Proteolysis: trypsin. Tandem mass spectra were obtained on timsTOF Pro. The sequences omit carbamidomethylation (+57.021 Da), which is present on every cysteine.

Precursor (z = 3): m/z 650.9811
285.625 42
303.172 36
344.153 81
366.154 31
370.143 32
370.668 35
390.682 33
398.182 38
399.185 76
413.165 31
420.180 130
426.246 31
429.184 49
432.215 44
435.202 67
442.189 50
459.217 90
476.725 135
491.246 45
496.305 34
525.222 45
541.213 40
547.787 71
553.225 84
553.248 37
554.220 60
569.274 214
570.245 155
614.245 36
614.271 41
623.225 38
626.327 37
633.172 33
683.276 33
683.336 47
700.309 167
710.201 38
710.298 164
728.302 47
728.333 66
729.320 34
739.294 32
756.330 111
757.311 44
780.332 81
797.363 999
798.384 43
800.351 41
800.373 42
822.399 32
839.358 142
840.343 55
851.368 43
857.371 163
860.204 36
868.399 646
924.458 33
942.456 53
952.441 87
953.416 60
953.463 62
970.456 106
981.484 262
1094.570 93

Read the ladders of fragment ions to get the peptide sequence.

Neutral mass 1949.921 Da (precursor m/z 650.9811, 3+).

y series, read from the C-terminus, beginning at water plus a proton (19.018):
y2 303.172: +284.154 = a gap (could be Q + R, in either order)
y3 432.215: +129.043 = E
y4 569.274: +137.059 = H
y5 700.309: +131.035 = M
y6 797.363: +97.054 = P
y7 868.399: +71.036 = A
y8 981.484: +113.085 = L/I
y9 1094.570: +113.086 = L/I
Difference between MH+ and the last y ion: 856.36 = an unread stretch

Starting from a proton (1.007), the b series reads from the N-terminus:
b(n) 442.189: +441.182 = an unread stretch
b(n) 570.245: +128.056 = Q
b(n) 756.330: +186.085 = W
b(n) 857.371: +101.041 = T
b(n) 970.456: +113.085 = L/I

Putting the steps together: <441.182>QWTLLAPMHE<284.154>. This is not a full sequence. I and L are not distinguished.

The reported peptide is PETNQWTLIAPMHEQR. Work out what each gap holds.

441.182 Da is PETN, whose residues add up to 441.186.
284.154 Da is QR, whose residues add up to 284.160.
Whole peptide: calculated 1949.942 Da, measured 1949.921.

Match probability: 99%
Assignments: y6+ at 797.363, y7+ at 868.399, y8+ at 981.484, y4+ at 569.274, y5+ at 700.309, b7+ at 857.371, b5+ at 570.245, b7-H2O+ at 839.358, b6+ at 756.330, b8+ at 970.456, y9+ at 1094.570, b8-H2O+ at 952.441, b5-NH3+ at 553.225, y6-NH3+ at 780.332, int. TNQ at 344.153, y6++ at 399.185, y9++ at 547.787, a6+ at 728.333, b8-NH3+ at 953.416, b7-NH3+ at 840.343, a8+ at 942.456, b4+ at 442.189, int. NQW at 429.184, y8++ at 491.246, y3+ at 432.215, y7-NH3+ at 851.368, y2+ at 303.172, y5-NH3+ at 683.276, b6-NH3+ at 739.294, int. PMH at 366.154